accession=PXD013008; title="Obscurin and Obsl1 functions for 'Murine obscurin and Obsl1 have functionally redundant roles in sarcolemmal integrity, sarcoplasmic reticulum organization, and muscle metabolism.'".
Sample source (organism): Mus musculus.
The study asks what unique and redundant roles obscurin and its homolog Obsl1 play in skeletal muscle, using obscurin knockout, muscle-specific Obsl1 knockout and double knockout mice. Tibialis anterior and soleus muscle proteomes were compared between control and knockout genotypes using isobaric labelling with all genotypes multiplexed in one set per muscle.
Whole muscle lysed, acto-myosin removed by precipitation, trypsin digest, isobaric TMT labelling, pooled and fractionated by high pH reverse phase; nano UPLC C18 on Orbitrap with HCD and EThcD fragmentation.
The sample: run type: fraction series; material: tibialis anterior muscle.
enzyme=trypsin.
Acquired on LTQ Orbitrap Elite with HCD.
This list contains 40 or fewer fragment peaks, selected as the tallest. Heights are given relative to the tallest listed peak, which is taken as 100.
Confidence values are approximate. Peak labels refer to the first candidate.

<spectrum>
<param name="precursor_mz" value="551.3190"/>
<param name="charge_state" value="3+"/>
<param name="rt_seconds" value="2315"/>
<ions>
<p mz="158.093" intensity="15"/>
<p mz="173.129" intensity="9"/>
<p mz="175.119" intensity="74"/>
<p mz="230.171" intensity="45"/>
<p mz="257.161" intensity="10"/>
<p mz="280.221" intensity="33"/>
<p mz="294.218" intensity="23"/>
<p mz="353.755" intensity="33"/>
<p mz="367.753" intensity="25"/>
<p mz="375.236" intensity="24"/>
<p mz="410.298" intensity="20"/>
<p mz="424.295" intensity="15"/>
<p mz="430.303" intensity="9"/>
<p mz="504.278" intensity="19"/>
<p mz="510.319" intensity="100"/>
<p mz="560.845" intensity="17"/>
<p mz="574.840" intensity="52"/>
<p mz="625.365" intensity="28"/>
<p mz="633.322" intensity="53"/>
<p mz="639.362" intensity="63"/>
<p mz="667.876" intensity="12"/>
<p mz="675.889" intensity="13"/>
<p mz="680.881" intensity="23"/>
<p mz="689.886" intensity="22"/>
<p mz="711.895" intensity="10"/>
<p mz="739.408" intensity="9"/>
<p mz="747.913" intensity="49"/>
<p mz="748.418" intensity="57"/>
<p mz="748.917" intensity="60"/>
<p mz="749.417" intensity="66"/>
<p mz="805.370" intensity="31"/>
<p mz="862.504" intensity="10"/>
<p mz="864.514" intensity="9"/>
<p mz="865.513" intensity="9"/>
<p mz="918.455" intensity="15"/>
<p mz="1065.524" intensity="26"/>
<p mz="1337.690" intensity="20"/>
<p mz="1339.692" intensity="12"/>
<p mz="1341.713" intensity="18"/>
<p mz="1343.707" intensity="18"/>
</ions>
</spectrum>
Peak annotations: [(175.119, "y1"), (375.236, "y3"), (504.278, "y4"), (633.322, "y5"), (510.319, "b5 2+"), (574.840, "b6 2+"), (639.362, "b7 2+"), (689.886, "b8 2+"), (158.093, "y1-NH3"), (257.161, "y2-NH3"), (680.881, "b8-H2O 2+"), (230.171, "whole tag")]
Likeliest peptide: [TMT6plex]-TISK[TMT6plex]MEETVR
Certainty: very high
Mods: a TMT 6/10/11-plex tag on the N-terminus and a TMT 6/10/11-plex tag on K4
Molecular formula: C65[13C]8H128N16[15N]2O22S
Precursor mass error: -1.7 ppm
Matched intensity: 43%
Cleavages seen: 5 of 9
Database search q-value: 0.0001
Species: Mus musculus
Order not fixed by the main ion series: T1-M5